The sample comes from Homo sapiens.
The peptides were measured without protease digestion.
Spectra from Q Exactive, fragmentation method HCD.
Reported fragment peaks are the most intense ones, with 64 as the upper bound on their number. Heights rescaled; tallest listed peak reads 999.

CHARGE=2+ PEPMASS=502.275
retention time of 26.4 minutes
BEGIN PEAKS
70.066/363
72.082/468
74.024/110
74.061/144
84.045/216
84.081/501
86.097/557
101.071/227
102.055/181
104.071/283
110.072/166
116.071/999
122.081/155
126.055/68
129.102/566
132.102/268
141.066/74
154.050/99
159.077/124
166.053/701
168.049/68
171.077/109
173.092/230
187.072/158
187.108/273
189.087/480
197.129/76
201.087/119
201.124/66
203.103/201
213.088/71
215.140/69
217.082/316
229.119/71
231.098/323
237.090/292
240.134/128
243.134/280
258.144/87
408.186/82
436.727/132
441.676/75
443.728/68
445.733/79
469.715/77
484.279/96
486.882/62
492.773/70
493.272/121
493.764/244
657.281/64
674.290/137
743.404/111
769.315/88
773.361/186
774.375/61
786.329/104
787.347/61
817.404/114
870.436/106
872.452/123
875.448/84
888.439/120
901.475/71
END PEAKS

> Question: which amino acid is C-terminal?
It is leucine or isoleucine (L/I).

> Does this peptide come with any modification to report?
None to report.

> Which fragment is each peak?
132.102: y1 +I
875.448: y8
258.144: b2 +KE
743.404: b7
872.452: b8 +E
436.727: b8^2+
243.134: y2-H2O
240.134: b2-H2O
493.272: precursor-H2O^2+
493.764: precursor-NH3^2+
72.082: imm V
84.045: imm E-H2O
84.081: imm K-NH3
86.097: imm L/I
102.055: imm E

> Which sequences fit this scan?
KENKGSVEI
Conf.: 95%

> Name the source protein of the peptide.
E3 ubiquitin-protein ligase RNF187 (RNF187, Q5TA31), residues 130 to 138.

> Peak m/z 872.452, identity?
m/z 872.452: b8, the first 8 residues (KENKGSVE), charge 1+.

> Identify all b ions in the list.
b2, b7 and b8.